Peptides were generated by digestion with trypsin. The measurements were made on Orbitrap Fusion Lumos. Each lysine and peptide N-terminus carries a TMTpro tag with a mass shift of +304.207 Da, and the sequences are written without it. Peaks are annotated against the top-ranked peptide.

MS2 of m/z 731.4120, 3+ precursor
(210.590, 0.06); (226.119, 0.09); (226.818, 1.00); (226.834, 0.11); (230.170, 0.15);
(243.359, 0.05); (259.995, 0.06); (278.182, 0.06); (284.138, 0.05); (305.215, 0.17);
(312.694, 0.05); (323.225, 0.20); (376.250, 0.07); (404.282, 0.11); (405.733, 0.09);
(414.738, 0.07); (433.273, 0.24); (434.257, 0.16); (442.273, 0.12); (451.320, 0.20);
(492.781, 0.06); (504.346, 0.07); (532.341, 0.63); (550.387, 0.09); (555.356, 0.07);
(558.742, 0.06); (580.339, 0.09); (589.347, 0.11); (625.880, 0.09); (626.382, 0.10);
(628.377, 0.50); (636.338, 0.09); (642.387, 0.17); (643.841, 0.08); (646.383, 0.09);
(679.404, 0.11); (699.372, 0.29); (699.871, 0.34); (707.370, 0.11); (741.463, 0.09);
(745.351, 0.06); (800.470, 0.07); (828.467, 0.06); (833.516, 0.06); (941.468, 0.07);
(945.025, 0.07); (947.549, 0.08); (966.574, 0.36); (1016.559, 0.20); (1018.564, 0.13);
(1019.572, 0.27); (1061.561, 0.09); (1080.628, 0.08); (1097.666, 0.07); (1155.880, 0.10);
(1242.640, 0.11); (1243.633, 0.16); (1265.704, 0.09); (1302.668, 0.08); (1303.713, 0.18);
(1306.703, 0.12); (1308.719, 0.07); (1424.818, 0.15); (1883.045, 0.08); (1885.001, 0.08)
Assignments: 628.377 = y6, 966.574 = y9, 642.387 = b3, 305.215 = tag ion, 442.273 = b1, 741.463 = y7, 1265.704 = y12, 405.733 = b4-H2O++, 555.356 = b2, 414.738 = b4++, 800.470 = a4, 828.467 = b4, 278.182 = b2++, 492.781 = b6++, 312.694 = b3-H2O++
Putative peptide: HLSWVGQNPQLPAATLR, firm, 99%
Mods: only the fixed ones
Formula: C93[13C]7H159N27[15N]2O26
Mass error: -2.0 ppm
Explained intensity: 22%
Backbone bonds with an ion: 9 of 16
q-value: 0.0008
Neutral mass: 2191.214 Da
Residues whose order the peaks leave open: Q7-N8, P9-Q10, P12-R17